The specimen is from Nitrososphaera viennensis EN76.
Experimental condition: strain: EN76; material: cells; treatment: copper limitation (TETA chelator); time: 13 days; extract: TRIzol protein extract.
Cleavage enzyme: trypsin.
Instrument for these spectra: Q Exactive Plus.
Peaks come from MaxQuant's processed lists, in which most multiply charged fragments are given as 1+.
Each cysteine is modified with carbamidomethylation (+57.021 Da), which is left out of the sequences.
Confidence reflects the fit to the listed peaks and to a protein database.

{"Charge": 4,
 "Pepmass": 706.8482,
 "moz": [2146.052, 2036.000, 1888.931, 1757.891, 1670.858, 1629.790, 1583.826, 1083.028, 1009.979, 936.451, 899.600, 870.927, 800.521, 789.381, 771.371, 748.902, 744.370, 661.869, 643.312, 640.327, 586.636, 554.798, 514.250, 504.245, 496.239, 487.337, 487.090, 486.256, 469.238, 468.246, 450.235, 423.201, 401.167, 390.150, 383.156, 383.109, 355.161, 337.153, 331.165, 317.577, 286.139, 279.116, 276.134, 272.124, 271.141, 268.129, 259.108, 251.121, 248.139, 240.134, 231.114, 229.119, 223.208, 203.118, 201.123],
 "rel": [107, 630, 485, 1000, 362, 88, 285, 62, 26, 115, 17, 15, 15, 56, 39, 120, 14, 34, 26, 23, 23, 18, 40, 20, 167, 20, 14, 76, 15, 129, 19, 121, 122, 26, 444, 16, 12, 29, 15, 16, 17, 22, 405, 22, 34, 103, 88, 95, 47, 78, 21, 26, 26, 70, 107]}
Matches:
1) EGVDIFQFMSSSSSSERPTQHIARK: good
Modified residues: none
Formula: C120H190N36O41S
Calculated mass: 2823.3610 Da
Intensity explained: 85%
Protein: Ornithine cyclodeaminase (NVIE_014030, A0A060HJE4)
Protein's organism: Nitrososphaera viennensis
Precursor neutral mass: 2823.364 Da
Interpreted peaks: 201.123: int DI-CO, 229.119: int DI, 248.139: int FQ-CO, 251.121: int FM-CO, 268.129: b3-H2O, 272.124: int GVD, 276.134: int FQ, 279.116: int FM, 286.139: b3, 383.156: b4-H2O, 401.167: b4, 423.201: int FQF, 486.256: a5, 487.337: y4, 496.239: b5-H2O, 504.245: int DIFQ, 514.250: b5, 586.636: y16+++, 643.312: b6-H2O, 661.869: y11++, 748.902: y13++, 771.371: b7-H2O, 789.381: b7, 936.451: b8, 1583.826: y14, 1670.858: y15, 1757.891: y16, 1888.931: y17, 2036.000: y18, 2146.052: y19-H2O